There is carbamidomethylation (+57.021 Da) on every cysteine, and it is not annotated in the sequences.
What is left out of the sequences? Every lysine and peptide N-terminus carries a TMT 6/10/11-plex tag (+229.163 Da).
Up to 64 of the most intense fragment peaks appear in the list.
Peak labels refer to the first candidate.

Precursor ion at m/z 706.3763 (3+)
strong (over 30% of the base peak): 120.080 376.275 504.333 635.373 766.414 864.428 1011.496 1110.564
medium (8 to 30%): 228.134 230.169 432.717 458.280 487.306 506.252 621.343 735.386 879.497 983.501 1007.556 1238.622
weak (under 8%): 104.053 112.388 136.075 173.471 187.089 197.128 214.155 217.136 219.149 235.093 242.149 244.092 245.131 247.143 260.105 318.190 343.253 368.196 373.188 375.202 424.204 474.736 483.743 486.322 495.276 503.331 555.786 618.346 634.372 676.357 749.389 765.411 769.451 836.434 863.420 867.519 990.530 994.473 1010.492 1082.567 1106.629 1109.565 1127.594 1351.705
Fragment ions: y1 +K = 376.28, y2 +Q = 504.33, y3 +M = 635.37, y3^2+ = 318.19, y4 +M = 766.41, y5 +L = 879.50, y6 +Q = 1007.56, y7 +V = 1106.63, b1 +I = 343.25, b2 +D = 458.28, b3 +Y = 621.34, b4 +N = 735.39, b5 +E = 864.43, b6 +F = 1011.50, b7 +V = 1110.56, b8 +Q = 1238.62, b9 +L = 1351.71, y2-H2O = 486.32, y2-NH3 = 487.31, y3-NH3 = 618.35, y4-NH3 = 749.39, y4-NH3^2+ = 375.20, y6-NH3 = 990.53, b6-NH3 = 994.47, a5 = 836.43, a6 = 983.50, a7 = 1082.57, internal QL-CO = 214.16, internal LM-CO = 217.14, internal FV-CO = 219.15, internal VQ = 228.13, internal QL = 242.15, internal NE = 244.09, internal LM = 245.13, internal FV = 247.14, internal MQ = 260.11, internal QLM = 373.19, imm. M = 104.05, imm. F = 120.08, imm. Y = 136.08, intact tag = 230.17
Possible sequences: {"IDYNEFVQLMMQK": 0.99}
Molecular formula: C90[13C]8H155N19[15N]2O26S2; Calculated mass: 2116.1103 Da; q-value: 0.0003; Protein match: Calmodulin (CTHT_0067840, G0SGW8); Protein positions: 137-149; Neutral mass: 2116.107 Da

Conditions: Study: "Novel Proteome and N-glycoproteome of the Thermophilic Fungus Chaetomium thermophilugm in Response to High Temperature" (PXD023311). Sample: Thermochaetoides thermophila. Sample details: strain: CGMCC 3.17990; material: mycelium; medium: CCM medium; time: 3 days growth; temperature: 30, 50 and 55 °C mixed in one TMT set; fraction: 17. The digesting enzyme was trypsin. MS instrument: Q Exactive Plus | fragmentation: HCD.